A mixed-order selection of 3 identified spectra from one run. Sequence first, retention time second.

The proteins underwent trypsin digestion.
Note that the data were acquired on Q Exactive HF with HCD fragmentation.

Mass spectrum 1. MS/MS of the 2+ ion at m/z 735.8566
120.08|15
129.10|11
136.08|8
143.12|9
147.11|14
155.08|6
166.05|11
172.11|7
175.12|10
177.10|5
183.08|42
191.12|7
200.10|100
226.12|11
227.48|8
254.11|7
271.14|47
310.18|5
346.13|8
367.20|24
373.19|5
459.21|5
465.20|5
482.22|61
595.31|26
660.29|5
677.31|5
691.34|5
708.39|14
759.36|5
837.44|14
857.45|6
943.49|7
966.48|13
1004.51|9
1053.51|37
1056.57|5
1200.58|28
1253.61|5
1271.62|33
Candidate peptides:
#1 AQAFSEELLN(deam)GYK, near certain
Peak identities: b2 = 200.10, y4 = 482.22, b3 = 271.14, b2-NH3 = 183.08, y9 = 1053.51, y11 = 1271.62, y10 = 1200.58, y5 = 595.31, y3 = 367.20, imm(F) = 120.08, y6 = 708.39, y7 = 837.44, y1 = 147.11, y8 = 966.48, y1-H2O = 129.10, imm(Y) = 136.08, internal SEE = 346.13, a2 = 172.11, b3-NH3 = 254.11, internal SEEL = 459.21, y2 = 310.18, y12-H2O^2+ = 691.34, y11-H2O = 1253.61, y4-NH3 = 465.20
Recorded at 21.6 min

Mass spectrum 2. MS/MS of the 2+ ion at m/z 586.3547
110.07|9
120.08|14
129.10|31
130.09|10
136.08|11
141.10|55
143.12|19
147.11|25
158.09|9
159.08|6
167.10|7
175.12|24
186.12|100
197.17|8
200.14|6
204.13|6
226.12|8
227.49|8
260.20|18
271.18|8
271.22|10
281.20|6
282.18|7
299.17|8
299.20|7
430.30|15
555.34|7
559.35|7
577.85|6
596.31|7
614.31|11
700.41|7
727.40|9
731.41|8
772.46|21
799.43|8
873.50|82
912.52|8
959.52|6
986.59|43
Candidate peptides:
#1 (cam)-KLTGGVEGLLK, very likely
#2 K(cam)LTGGVEGLLK, long shot
The doubt is over which residue is modified.
Peak identities (top candidate): b1 = 186.12, y9 = 873.50, y10 = 986.59, y1-H2O = 129.10, y1 = 147.11, y8 = 772.46, y2 = 260.20, y4 = 430.30, a2 = 271.22, y1-NH3 = 130.09, b9 = 912.52, b8 = 799.43, y5 = 559.35, b2-NH3 = 282.18, b2 = 299.20, internal TG = 159.08, b2-H2O = 281.20, p-NH3^2+ = 577.85
Recorded at 19.0 min

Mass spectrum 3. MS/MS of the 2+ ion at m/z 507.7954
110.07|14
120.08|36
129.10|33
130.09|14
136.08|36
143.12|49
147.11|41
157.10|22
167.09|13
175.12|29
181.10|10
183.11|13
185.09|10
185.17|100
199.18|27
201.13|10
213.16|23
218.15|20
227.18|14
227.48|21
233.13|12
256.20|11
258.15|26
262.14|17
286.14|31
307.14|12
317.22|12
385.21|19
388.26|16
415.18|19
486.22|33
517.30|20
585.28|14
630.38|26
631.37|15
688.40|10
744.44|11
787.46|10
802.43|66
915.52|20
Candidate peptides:
#1 VLD(cam)IEAVAK, very likely
Peak identities: a2 = 185.17, y7 = 802.43, y1 = 147.11, internal D(cam)IEA = 486.22, y1-H2O = 129.10, internal LD(cam) = 286.14, y6 = 630.38, internal LD(cam)-CO = 258.15, b2 = 213.16, y5 = 517.30, y2 = 218.15, y8 = 915.52, internal D(cam)IE = 415.18, b3 = 385.21, y4 = 388.26, y1-NH3 = 130.09, y3 = 317.22, y2-NH3 = 201.13
Recorded at 19.8 min